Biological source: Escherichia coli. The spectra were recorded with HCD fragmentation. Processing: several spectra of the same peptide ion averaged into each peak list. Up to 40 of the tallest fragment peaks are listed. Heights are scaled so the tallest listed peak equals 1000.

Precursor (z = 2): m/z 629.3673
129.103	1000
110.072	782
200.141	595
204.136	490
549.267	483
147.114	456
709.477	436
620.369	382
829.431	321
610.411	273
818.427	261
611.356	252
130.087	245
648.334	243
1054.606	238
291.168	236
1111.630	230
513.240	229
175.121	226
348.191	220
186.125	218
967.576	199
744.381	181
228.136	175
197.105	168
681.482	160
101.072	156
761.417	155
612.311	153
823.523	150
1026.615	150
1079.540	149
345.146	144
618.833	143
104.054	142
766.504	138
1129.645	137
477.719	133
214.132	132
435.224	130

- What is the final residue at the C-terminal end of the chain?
  The residue is lysine (K).

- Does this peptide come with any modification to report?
  Nope.

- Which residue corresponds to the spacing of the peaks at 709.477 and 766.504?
  gap=57.027; residue=glycine (G); residue mass=57.021

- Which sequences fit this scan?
  #1 GRVLALVGGSGSGK [very high, 99%]

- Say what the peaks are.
    147.114 y1 +K
  204.136 y2 +G
  291.168 y3 +S
  348.191 y4 +G
  435.224 y5 +S
  549.267 y7 +GG
  648.334 y8 +V
  761.417 y9 +L
  214.132 b2 +GR
  610.411 b6
  709.477 b7 +V
  766.504 b8 +G
  823.523 b9 +G
  967.576 b11 +SG
  1054.606 b12 +S
  1111.630 b13 +G
  129.103 y1-H2O
  130.087 y1-NH3
  186.125 y2-H2O
  197.105 b2-NH3
  681.482 a7
  1026.615 a12
  620.369 p-H2O++

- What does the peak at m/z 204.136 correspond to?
  That's y2 at m/z 204.136, in other words the last 2 residues (GK), charge 1+.

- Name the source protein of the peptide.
  Nickel import ATP-binding protein NikD (nikD, P33593), residues 29 to 42.

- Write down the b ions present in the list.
  b2, b6, b7, b8, b9, b11, b12 and b13.